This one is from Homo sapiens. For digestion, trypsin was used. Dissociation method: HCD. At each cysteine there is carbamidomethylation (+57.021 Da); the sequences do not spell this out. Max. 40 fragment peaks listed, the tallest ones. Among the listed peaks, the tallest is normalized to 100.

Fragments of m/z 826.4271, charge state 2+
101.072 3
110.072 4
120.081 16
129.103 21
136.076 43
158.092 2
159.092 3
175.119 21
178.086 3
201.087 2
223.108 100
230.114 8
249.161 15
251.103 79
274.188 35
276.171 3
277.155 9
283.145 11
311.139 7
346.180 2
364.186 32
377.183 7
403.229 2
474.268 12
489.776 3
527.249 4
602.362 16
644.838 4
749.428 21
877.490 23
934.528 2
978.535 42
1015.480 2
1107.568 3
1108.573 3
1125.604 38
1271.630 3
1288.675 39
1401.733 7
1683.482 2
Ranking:
* SYLYFTQFKAEVR: confident
Modifications: none
Chemical formula: C79H114N18O21
Calculated monoisotopic mass: 1650.8406 Da
From protein: Myeloid-derived growth factor (MYDGF, Q969H8)
Taxon: Homo sapiens
Neutral mass: 1650.840 Da
Fragment annotation: y1 175.119; y2 274.188; y3 403.229; y4 474.268; y5 602.362; y6 749.428; y7 877.490; y8 978.535; y8++ 489.776; y9 1125.604; y10 1288.675; y10++ 644.838; b2 251.103; b3 364.186; b4 527.249; y1-NH3 158.092; y9-NH3 1108.573; y10-NH3 1271.630; a2 223.108; internal-AE 201.087; internal-TQ 230.114; internal-YL-CO 249.161; internal-FK 276.171; internal-YL 277.155; internal-YF-CO 283.145; internal-YF 311.139; internal-FTQ 377.183; immonium Q 101.072; immonium F 120.081; immonium Y 136.076